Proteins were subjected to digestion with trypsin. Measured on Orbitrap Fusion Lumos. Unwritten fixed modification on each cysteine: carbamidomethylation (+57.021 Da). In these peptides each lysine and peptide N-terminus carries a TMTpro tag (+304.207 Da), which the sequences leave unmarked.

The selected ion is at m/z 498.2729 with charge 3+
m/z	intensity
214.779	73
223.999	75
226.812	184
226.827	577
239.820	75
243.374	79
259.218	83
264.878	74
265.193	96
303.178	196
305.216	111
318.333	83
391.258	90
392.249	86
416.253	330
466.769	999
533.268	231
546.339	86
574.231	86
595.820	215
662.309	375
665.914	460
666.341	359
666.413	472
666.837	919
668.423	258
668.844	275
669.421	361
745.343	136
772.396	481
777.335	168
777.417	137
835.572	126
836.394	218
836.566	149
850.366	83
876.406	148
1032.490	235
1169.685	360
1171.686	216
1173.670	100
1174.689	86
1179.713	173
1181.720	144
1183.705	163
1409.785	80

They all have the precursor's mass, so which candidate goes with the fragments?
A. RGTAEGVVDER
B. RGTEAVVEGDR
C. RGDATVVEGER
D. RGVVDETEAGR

Select D (RGVVDETEAGR). The number of matched b and y ions is 1 for A, 1 for B, 1 for C and 8 for D.

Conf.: 99%
Interpreted peaks: 303.178 = y(3), 305.216 = intact tag, 416.253 = b(5)++, 533.268 = y(5), 595.820 = b(8)++, 662.309 = y(6), 777.335 = y(7), 876.406 = y(8), 1032.490 = y(10)